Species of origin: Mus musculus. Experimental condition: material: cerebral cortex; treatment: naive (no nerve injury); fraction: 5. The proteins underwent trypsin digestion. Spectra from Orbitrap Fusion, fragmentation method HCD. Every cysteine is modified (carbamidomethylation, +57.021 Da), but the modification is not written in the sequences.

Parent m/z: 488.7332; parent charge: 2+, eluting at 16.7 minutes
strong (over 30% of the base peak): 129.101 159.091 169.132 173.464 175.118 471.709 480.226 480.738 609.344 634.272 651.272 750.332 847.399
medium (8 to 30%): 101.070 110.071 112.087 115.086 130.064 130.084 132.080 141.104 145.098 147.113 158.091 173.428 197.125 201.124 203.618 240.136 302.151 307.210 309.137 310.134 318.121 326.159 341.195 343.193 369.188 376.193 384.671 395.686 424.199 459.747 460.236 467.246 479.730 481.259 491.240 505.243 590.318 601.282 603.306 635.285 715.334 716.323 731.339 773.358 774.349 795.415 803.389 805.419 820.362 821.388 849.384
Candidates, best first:
  WREENSR [strong, 95%]
Modifications: none; Chemical formula: C40H61N15O14; Calculated monoisotopic mass: 975.4522 Da; Protein: ER membrane protein complex subunit 2 (Emc2, Q9CRD2); Observed mass: 975.452 Da
Ions assigned: y(1) (175.12), y(3) (376.19), y(4) (505.24), y(5) (634.27), y(6)^2 (395.69), b(2) (343.19), b(4) (601.28), y(1)-NH3 (158.09), y(6)-NH3 (773.36), b(2)-NH3 (326.16), prec-H2O^2 (479.73), prec-NH3^2 (480.23), immonium R-NH3 (112.09), immonium W (159.09)